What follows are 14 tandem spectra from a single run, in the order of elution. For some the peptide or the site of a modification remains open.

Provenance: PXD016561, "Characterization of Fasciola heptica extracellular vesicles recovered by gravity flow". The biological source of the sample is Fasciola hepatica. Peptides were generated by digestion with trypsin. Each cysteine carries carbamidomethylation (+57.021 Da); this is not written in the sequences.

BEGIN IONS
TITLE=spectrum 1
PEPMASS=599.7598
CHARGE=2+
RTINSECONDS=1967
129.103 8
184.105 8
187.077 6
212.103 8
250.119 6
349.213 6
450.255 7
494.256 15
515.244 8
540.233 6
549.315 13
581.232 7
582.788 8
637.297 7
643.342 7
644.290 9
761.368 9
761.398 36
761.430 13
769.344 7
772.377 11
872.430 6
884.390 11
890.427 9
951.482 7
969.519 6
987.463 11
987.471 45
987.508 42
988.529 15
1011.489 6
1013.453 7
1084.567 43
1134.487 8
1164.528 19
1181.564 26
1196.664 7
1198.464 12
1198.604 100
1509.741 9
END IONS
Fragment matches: no ion series assigned
Sequences that fit: none found

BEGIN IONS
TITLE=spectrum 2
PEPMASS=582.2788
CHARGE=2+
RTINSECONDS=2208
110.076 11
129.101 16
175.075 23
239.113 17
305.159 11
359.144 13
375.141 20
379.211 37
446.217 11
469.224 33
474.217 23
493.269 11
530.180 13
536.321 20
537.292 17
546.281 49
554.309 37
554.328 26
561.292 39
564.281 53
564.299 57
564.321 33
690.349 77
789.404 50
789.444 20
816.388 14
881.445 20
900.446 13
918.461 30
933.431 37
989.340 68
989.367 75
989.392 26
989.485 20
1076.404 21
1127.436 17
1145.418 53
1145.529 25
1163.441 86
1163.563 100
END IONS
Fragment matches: no ion series assigned
Sequences that fit: unidentified

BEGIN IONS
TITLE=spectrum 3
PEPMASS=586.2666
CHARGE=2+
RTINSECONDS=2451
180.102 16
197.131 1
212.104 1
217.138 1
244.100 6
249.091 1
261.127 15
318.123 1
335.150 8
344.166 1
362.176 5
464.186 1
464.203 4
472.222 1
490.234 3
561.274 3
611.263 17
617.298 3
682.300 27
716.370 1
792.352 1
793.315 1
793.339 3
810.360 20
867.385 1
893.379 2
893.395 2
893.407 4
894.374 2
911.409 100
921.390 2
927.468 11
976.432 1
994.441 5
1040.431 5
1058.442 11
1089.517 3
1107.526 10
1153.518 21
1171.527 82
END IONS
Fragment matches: no ion series assigned
Sequences that fit: none found

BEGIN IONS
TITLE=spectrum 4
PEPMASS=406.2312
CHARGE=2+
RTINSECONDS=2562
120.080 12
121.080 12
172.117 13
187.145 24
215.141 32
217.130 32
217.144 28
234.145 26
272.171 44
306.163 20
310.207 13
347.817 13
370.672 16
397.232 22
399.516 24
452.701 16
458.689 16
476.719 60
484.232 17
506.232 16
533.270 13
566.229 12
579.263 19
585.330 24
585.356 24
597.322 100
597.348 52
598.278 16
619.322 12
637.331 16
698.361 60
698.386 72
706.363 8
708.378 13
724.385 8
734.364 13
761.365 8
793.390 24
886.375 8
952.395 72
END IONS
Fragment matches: 597.322 is y5, 698.361 is y6, 215.141 is b2, 234.145 is y2, 187.145 is a2, 397.232 is precursor-H2O++, 484.232 is y4, 310.207 is b3-H2O
Sequences that fit:
#1 ITLSYSK - favoured, 65%
#2 none of these - outside chance, 35%

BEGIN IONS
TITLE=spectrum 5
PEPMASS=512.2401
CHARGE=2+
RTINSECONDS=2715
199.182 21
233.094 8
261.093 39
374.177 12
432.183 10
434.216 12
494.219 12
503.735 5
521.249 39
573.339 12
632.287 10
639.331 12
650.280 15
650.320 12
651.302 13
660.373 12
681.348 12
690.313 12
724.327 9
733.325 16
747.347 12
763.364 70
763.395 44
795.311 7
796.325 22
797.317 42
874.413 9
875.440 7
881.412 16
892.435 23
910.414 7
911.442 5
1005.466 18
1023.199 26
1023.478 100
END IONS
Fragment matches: no ion series assigned
Sequences that fit: unassigned

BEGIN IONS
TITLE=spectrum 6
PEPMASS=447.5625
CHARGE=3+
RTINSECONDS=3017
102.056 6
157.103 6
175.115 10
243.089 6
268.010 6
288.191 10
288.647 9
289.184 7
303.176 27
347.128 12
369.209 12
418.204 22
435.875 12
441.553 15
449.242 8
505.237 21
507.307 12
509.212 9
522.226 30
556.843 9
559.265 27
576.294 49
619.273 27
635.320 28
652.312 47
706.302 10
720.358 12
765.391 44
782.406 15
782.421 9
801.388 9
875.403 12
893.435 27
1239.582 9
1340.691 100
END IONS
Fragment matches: 576.294 is y4, 652.312 is b7, 765.391 is b8, 559.265 is y4-NH3, 893.435 is b9, 441.553 is precursor-H2O+++, 288.647 is y4++
Sequences that fit:
#1 GSLHAADLQCLR - uncertain, 50%
#2 none of these - uncertain, 50%

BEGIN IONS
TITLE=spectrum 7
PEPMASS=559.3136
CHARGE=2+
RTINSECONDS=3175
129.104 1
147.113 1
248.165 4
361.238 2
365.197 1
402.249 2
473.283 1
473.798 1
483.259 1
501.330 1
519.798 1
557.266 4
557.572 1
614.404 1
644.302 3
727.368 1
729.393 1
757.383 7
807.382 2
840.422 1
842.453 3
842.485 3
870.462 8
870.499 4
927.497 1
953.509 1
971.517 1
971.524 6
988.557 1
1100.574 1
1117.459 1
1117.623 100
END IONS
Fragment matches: 1117.623 is precursor, 870.462 is b8, 757.383 is b7, 248.165 is y2, 557.266 is b5, 644.302 is b6, 361.238 is y3, 473.283 is y8++, 729.393 is a7, 953.509 is b9-H2O, 147.113 is y1, 971.517 is b9
Sequences that fit:
#1 GDRLDSLITK - probable, 95%
Bond coverage: 6 of 9
Order taken from the database: G1-D2, R3-D5

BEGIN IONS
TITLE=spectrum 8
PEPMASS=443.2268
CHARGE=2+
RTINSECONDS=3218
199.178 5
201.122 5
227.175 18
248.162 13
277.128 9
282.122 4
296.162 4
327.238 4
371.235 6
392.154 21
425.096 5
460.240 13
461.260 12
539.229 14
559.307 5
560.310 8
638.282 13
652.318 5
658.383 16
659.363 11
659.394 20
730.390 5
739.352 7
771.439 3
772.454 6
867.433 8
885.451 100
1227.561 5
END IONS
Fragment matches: no ion series assigned
Sequences that fit: no peptide assigned

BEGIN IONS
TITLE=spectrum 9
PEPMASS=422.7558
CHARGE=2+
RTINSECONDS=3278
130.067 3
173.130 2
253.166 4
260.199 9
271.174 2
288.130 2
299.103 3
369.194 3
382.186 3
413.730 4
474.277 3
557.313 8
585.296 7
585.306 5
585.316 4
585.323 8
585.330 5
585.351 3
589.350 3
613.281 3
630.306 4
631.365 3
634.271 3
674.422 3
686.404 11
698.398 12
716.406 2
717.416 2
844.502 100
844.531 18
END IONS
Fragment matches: no ion series assigned
Sequences that fit: no peptide assigned

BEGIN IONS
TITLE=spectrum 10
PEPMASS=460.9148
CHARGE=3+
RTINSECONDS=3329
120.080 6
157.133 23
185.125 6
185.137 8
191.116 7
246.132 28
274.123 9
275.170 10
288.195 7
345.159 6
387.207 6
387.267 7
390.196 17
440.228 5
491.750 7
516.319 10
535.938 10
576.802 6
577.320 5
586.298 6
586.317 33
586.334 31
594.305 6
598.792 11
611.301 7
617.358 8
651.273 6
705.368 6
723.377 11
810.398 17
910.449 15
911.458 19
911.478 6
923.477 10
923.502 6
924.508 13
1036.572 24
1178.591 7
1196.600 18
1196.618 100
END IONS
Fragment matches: no ion series assigned
Sequences that fit: unassigned

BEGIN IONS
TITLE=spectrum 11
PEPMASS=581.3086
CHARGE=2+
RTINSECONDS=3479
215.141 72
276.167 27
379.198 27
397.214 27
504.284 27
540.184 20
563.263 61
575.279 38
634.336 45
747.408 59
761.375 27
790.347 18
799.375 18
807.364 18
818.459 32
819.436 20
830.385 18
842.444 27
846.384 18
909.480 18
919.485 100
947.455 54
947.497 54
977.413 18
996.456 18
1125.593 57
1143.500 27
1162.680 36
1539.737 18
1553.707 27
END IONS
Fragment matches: 215.141 is b2, 947.497 is y8, 276.167 is y2, 761.375 is y6, 842.444 is y7-H2O
Sequences that fit:
#1 TLSVDQLETR - outside chance, 25%
#2 none of these - favoured, 75%

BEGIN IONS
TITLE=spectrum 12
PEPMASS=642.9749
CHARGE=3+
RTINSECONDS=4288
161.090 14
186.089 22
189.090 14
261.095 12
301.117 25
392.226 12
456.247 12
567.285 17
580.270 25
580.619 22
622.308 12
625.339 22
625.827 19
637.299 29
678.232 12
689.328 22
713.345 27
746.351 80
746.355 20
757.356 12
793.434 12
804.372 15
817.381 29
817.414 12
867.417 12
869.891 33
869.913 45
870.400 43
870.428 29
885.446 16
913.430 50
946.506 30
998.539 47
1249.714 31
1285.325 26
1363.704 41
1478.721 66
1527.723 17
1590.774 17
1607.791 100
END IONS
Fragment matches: no ion series assigned
Sequences that fit: unknown

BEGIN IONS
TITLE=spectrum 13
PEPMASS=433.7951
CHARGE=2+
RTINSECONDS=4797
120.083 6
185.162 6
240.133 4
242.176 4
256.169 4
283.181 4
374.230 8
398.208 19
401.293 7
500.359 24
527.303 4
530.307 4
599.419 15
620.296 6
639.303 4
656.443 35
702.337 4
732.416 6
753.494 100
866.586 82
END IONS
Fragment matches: 753.494 is y7, 656.443 is y6, 500.359 is y4, 599.419 is y5, 401.293 is y3
Sequences that fit:
#1 IPGVVILR - secure, 98%
Bond coverage: 5 of 7
Order taken from the database: I6-R8

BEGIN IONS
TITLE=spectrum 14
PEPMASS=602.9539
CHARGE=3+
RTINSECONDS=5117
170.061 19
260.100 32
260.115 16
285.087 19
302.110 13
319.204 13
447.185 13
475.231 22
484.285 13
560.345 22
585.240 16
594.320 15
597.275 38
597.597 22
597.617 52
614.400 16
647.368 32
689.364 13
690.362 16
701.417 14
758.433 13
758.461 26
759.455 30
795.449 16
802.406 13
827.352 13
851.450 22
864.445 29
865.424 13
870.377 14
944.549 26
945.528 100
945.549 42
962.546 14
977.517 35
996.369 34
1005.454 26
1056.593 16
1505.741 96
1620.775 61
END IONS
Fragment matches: 1505.741 is y13, 1620.775 is y14, 597.275 is precursor-NH3+++, 996.369 is b8-NH3, 647.368 is y6, 851.450 is y8, 560.345 is y5, 302.110 is b2
Sequences that fit:
#1 WDGYRDYGFSLQATK - favoured, 70%
#2 none of these - outside chance, 30%